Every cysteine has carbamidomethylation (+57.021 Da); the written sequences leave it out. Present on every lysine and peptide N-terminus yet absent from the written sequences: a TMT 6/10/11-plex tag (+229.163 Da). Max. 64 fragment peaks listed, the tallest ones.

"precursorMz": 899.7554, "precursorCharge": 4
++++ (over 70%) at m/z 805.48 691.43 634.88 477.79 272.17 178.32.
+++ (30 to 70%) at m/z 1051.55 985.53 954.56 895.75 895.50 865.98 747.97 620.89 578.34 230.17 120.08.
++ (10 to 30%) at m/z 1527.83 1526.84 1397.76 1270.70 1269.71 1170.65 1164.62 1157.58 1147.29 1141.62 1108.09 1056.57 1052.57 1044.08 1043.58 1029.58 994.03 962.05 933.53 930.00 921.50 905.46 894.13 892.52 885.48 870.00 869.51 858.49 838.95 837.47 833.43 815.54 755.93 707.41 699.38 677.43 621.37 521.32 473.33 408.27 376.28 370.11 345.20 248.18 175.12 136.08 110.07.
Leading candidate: DLKPENLLIDQQGYIQVTDFGFAKR - 65%; DLKPENLLIDQQGYLQVTDFGFAKR - 35%
The sequence fits with Ile and with Leu.
Observed mass: 3594.992 Da
Explained peaks, taking the likeliest candidate: y1 at 175.12, y6 at 954.56, y6²⁺ at 477.79, y8 at 1170.65, y9 at 1269.71, y10 at 1397.76, y10²⁺ at 699.38, y11²⁺ at 755.93, y12²⁺ at 837.47, y13²⁺ at 865.98, y14²⁺ at 930.00, y15²⁺ at 994.03, y16²⁺ at 1051.55, y17²⁺ at 1108.09, y18²⁺ at 1164.62, b1 at 345.20, b3 at 815.54, b3²⁺ at 408.27, b5²⁺ at 521.32, b6²⁺ at 578.34, b7²⁺ at 634.88, b8²⁺ at 691.43, b9²⁺ at 747.97, b10²⁺ at 805.48, b11²⁺ at 869.51, b12²⁺ at 933.53, b13²⁺ at 962.05, b14²⁺ at 1043.58, y7-NH3 at 1052.57, y14-NH3²⁺ at 921.50, y15-NH3²⁺ at 985.53, prec-NH3⁴⁺ at 895.50, immonium F at 120.08, immonium Y at 136.08, tag ion at 230.17, prec-NH3⁴⁺ isotope at 895.75, b14²⁺ isotope at 1044.08

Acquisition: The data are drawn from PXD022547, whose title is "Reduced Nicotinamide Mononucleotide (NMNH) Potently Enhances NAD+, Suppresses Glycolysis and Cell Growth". The sample comes from Homo sapiens. The sample: material: cultured cells. Proteins were cut into peptides with trypsin. Mass spectrometer: Orbitrap Fusion Lumos. Fragmentation method: HCD.